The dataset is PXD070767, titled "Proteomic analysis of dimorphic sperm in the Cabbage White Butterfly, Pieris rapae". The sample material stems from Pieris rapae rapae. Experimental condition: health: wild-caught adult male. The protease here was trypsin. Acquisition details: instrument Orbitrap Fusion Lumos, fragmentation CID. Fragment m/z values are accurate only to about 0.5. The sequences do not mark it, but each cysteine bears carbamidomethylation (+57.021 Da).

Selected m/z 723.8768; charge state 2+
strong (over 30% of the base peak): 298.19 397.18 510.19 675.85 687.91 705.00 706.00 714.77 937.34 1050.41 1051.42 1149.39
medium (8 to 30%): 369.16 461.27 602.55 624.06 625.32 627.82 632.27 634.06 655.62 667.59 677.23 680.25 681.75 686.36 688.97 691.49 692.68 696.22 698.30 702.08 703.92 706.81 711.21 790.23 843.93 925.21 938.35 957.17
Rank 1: SPLVIFNDADVEK [99%]
Monoisotopic mass: 1445.7402 Da; Precursor error: -0.8 ppm; Matched intensity: 48%; Bond coverage: 6 of 12; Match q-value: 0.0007; Order not shown by the fragments: N7-K13
Ion assignments:
* 790.23 = y7
* 937.34 = y8 +F
* 1050.41 = y9 +I
* 1149.39 = y10 +V
* 632.27 = y11²⁺ +L
* 680.25 = y12²⁺ +P
* 298.19 = b3 +SPL
* 397.18 = b4 +V
* 510.19 = b5 +I
* 369.16 = a4
* 714.77 = parent-H2O²⁺
* 938.35 = y8 M+1
* 1051.42 = y9 M+1